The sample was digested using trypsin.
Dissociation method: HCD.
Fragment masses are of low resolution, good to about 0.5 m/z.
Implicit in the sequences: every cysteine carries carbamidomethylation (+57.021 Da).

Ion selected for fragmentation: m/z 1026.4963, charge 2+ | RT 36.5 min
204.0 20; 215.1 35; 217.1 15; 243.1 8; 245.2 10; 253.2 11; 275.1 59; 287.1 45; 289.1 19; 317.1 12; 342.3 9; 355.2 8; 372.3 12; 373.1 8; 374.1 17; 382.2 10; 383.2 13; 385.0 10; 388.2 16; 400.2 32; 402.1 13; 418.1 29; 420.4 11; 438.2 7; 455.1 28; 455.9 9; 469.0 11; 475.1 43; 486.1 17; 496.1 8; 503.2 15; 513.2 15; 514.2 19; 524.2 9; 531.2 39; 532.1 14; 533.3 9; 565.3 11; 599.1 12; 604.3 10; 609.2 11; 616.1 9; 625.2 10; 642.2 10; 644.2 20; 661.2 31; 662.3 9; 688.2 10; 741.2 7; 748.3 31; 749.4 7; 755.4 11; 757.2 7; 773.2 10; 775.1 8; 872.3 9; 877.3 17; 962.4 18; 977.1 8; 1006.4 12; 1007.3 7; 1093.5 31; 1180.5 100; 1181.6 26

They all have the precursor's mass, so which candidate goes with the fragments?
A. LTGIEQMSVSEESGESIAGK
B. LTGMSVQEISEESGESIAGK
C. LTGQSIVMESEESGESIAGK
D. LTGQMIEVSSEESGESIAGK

Select D (LTGQMIEVSSEESGESIAGK). b and y ion matches: 15 for A, 11 for B, 12 for C and 17 for D.

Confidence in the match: 99%
Ions assigned: y2 = 204.0 | b2 = 215.1 | y3 = 275.1 | a4 = 372.3 | b4-18 = 382.2 | b4-17 = 383.2 | y4 = 388.2 | b4 = 400.2 | y5 = 475.1 | a5 = 503.2 | b5-18 = 513.2 | b5-17 = 514.2 | b5 = 531.2 | b5 M+1 = 532.1 | y6 = 604.3 | a6 = 616.1 | b6 = 644.2 | y7 = 661.2 | y7 M+1 = 662.3 | y8 = 748.3 | y8 M+1 = 749.4 | b7-18 = 755.4 | b7 = 773.2 | b8 = 872.3 | y9 = 877.3 | y10 = 1006.4 | y10 M+1 = 1007.3 | y11 = 1093.5 | y12 = 1180.5 | y12 M+1 = 1181.6